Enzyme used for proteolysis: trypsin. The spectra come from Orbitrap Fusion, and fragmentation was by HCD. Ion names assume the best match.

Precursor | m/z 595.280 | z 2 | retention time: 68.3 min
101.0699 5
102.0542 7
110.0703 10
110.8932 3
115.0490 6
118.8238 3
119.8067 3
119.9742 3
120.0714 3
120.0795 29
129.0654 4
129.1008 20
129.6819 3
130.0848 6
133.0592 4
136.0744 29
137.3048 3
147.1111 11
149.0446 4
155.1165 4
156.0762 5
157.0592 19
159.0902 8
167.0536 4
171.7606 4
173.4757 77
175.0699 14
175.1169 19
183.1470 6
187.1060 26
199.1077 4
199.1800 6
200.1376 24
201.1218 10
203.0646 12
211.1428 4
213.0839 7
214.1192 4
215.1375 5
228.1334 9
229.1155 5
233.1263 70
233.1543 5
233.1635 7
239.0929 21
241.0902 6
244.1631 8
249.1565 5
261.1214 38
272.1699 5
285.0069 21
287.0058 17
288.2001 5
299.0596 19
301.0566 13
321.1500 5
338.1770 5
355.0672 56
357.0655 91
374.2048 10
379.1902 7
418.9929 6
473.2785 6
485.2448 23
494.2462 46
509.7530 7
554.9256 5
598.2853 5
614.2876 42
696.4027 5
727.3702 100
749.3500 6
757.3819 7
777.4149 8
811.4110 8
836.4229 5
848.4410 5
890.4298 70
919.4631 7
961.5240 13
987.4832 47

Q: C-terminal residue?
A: The residue is arginine (R).

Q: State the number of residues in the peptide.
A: A total of 9 residues.

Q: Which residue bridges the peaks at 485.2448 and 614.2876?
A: That is a gap of 129.0428, so it matches glutamate (E) (residue mass 129.0426).

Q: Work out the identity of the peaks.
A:
  102.0542 imm E
  120.0795 imm F
  136.0744 imm Y
  175.0699 a2+
  175.1169 y1+
  203.0646 b2+
  321.1500 y2-NH3+
  338.1770 y2+
  374.2048 PYL internal
  485.2448 y3+
  494.2462 y7++
  614.2876 y4+
  727.3702 y5+
  890.4298 y6+
  987.4832 y7+

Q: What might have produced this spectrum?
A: SDPYLEFYR
Chance of being right: 0.99

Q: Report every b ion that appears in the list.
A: b2.

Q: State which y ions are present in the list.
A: y1, y2, y3, y4, y5, y6 and y7.

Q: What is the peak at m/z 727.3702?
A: For m/z 727.3702, the assignment is y5+: the last 5 residues (LEFYR), charge 1+.

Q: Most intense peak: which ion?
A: The ion y5+ accounts for m/z 727.3702: the last 5 residues (LEFYR), charge 1+.